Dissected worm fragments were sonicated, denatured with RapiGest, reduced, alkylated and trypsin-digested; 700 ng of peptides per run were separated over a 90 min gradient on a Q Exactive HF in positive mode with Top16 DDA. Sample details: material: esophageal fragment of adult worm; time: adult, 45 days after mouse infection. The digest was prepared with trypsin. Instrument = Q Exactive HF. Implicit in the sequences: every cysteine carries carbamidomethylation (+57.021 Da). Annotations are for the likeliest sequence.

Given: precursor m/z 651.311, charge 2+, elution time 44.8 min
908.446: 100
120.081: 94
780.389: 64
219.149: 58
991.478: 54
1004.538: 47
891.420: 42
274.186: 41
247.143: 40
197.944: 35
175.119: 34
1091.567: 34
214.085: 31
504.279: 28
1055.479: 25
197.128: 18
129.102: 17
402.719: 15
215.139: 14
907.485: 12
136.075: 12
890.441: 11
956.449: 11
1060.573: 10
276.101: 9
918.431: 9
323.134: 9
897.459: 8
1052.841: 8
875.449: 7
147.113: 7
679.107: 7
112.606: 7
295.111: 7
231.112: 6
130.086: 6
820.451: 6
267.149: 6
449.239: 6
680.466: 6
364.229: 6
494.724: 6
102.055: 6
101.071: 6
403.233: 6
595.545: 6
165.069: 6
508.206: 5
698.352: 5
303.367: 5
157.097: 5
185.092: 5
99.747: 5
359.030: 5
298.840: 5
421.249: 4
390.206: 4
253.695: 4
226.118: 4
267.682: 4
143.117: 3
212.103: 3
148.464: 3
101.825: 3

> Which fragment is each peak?
175.119: y1
274.186: y2
403.233: y3
504.279: y4
780.389: y6
908.446: y7
1055.479: y8
247.143: b2
890.441: y7-H2O
891.420: y7-NH3
991.478: y8-CH4SO
219.149: a2
276.101: M(ox)Q internal
295.111: FM(ox) internal
101.071: Imm-Q
102.055: Imm-E
120.081: Imm-F

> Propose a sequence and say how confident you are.
VFM(ox)QEFTEVR (confidence 0.99)
Likely also present: LPSPSSSSALSLR (2+), giving y8 820.451, y9 907.485, y10 1004.538, y11 1091.567